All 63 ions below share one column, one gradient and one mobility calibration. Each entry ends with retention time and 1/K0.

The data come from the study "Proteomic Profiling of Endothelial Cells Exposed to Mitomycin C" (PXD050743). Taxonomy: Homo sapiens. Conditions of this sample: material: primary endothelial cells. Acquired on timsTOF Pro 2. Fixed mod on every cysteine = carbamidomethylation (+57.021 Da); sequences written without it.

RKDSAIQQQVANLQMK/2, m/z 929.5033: 19.6 min, 1/K0 1.101
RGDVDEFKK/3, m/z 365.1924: 6.8 min, 1/K0 0.687
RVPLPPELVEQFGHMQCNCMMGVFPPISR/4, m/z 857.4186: 59.8 min, 1/K0 1.049
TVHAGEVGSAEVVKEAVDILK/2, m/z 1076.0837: 46.1 min, 1/K0 1.364
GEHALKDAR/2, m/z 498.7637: 4.2 min, 1/K0 0.806
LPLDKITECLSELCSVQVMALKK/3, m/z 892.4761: 60.0 min, 1/K0 1.088
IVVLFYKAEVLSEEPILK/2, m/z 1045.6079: 56.5 min, 1/K0 1.259
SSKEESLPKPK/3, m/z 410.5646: 7.1 min, 1/K0 0.736
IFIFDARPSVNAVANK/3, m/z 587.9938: 40.6 min, 1/K0 0.821
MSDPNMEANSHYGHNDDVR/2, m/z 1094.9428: 10.4 min, 1/K0 1.137
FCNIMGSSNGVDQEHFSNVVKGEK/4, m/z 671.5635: 29.1 min, 1/K0 0.928
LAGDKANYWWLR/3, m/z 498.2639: 36.8 min, 1/K0 0.783
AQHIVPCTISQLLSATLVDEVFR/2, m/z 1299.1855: 62.9 min, 1/K0 1.344
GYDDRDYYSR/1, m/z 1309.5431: 9.2 min, 1/K0 1.547
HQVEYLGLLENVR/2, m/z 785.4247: 41.3 min, 1/K0 1.041
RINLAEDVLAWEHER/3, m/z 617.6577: 43.0 min, 1/K0 0.915
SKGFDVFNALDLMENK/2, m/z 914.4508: 56.8 min, 1/K0 1.116
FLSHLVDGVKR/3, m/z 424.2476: 19.7 min, 1/K0 0.726
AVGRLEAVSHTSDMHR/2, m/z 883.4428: 10.2 min, 1/K0 1.075
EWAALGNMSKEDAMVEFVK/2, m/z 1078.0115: 49.9 min, 1/K0 1.276
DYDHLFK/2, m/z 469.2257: 19.8 min, 1/K0 0.815
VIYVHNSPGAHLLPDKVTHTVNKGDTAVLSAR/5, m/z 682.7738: 27.6 min, 1/K0 0.965
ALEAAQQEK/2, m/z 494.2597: 14.3 min, 1/K0 0.843
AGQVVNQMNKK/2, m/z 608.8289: 6.8 min, 1/K0 0.925
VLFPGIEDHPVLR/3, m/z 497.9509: 41.6 min, 1/K0 0.834
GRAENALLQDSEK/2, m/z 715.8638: 11.9 min, 1/K0 0.976
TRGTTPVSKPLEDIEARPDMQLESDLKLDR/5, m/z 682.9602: 39.0 min, 1/K0 0.959
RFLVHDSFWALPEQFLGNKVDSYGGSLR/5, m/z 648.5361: 56.7 min, 1/K0 0.915
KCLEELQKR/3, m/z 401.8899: 7.4 min, 1/K0 0.718
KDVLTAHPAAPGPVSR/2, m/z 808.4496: 14.1 min, 1/K0 1.048
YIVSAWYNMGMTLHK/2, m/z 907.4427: 47.7 min, 1/K0 1.158
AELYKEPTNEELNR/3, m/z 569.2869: 15.3 min, 1/K0 0.799
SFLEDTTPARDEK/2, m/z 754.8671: 16.4 min, 1/K0 1.014
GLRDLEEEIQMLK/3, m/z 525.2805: 50.7 min, 1/K0 0.787
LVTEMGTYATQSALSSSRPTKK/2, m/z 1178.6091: 23.7 min, 1/K0 1.351
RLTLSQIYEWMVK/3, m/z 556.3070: 55.9 min, 1/K0 0.832
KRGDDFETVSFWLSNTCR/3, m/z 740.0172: 44.8 min, 1/K0 0.880
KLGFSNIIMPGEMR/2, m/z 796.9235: 43.0 min, 1/K0 1.060
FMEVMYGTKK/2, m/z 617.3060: 20.1 min, 1/K0 0.947
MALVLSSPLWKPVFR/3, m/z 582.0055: 57.3 min, 1/K0 0.845
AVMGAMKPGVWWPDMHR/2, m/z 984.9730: 42.3 min, 1/K0 1.177
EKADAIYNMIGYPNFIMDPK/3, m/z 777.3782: 55.6 min, 1/K0 0.970
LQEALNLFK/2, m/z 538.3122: 38.8 min, 1/K0 0.871
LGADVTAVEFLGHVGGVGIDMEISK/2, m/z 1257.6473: 58.9 min, 1/K0 1.426
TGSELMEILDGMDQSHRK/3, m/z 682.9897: 46.5 min, 1/K0 0.902
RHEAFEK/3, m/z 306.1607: 2.6 min, 1/K0 0.666
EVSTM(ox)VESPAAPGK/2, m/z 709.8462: 10.6 min, 1/K0 0.978
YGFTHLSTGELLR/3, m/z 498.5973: 35.7 min, 1/K0 0.778
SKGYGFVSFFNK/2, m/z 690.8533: 39.6 min, 1/K0 0.974
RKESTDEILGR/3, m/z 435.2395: 9.7 min, 1/K0 0.748
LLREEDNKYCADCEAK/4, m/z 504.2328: 9.6 min, 1/K0 0.797
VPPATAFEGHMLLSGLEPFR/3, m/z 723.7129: 56.3 min, 1/K0 0.981
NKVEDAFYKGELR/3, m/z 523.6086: 19.1 min, 1/K0 0.833
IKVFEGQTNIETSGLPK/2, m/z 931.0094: 30.8 min, 1/K0 1.193
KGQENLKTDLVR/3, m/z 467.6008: 11.0 min, 1/K0 0.764
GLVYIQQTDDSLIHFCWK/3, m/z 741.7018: 54.4 min, 1/K0 0.982
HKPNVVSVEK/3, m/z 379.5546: 7.0 min, 1/K0 0.759
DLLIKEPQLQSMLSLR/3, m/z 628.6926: 55.9 min, 1/K0 0.833
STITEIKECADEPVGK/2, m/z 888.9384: 19.1 min, 1/K0 1.095
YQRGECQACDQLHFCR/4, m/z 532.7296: 14.1 min, 1/K0 0.821
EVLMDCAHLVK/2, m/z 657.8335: 24.6 min, 1/K0 0.982
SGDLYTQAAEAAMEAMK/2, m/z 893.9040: 53.2 min, 1/K0 1.079
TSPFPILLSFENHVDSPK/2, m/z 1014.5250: 57.2 min, 1/K0 1.225